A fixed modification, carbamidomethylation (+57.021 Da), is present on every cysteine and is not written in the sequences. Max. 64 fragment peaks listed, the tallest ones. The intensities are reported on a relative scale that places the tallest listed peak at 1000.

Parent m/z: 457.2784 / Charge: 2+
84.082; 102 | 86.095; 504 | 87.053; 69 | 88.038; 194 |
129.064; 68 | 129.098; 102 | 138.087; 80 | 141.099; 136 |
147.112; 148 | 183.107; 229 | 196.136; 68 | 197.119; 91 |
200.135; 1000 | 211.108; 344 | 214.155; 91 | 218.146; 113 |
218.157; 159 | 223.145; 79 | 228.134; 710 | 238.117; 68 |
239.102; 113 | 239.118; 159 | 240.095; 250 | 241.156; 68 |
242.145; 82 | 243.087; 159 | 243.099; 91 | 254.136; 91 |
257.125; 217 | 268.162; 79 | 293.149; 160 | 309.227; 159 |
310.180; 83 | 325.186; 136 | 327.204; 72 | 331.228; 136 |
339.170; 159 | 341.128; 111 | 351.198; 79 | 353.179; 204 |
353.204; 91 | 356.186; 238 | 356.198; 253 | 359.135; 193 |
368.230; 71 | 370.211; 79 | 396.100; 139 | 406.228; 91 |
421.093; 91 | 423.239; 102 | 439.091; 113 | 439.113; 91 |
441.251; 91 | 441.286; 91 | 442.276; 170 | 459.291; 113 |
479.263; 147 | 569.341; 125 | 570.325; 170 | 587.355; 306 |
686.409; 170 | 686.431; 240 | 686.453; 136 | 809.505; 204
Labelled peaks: Imm-K-NH3 (84.082) | Imm-L/I (86.095) | a1 (87.053) | y1 (147.112) | a2 (200.135) | b2-NH3 (211.108) | y2 (218.146) | b2 (228.134) | b3-NH3 (310.180) | b3 (327.204) | y3 (331.228) | y4 (459.291) | y5-NH3 (570.325) | y5 (587.355) | y6 (686.409)
Ranked matches:
1) NLVQQIAK, 99%
Chemical formula: C40H72N12O12; Precursor error: +3.3 ppm; Share of listed intensity explained: 39%; Bond coverage: 6 of 7; Precursor neutral mass: 912.542 Da; Residues whose order the peaks leave open: N1-L2

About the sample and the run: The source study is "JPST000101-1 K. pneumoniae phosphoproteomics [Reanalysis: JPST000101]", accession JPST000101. The analysed material came from Klebsiella pneumoniae. Sample conditions: extract: phosphopeptide enrichment. Cleavage enzyme: trypsin. Measured on TripleTOF 5600.